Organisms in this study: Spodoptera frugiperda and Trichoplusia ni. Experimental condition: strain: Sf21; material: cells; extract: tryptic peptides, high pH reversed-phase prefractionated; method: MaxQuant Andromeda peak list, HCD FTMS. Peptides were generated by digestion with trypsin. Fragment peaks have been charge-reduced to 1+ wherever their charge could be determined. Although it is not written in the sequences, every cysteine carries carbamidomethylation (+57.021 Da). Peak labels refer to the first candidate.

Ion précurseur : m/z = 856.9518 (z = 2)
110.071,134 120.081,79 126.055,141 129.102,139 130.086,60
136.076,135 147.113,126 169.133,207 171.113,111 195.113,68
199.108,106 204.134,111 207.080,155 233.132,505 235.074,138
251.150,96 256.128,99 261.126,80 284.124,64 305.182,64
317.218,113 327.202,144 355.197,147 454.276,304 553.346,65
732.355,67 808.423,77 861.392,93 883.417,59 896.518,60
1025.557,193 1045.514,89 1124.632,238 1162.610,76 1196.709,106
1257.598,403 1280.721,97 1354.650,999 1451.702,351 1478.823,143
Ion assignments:
ion	m/z
y1	147.113
y2	204.134
y3	317.218
y4	454.276
y5	553.346
y8	896.518
y9	1025.557
y10	1124.632
y12	1280.721
y14	1478.823
b2	235.074
y1-H2O	129.102
y1-NH3	130.086
a2	207.080
internal-PTG	256.128
internal-PTGV	355.197
H immonium	110.071
Match: M[Oxidation]SPTGVVEETLVHIGK
Reliability: 99%
Molecular formula: C74H125N19O25S
Calculated monoisotopic mass: 1711.8815 Da
Precursor mass error: +4.4 ppm
Share of listed intensity explained: 36%
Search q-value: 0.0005
Residues the ladder does not order: M1-S2, P3-T4, G5-V6, E9-L11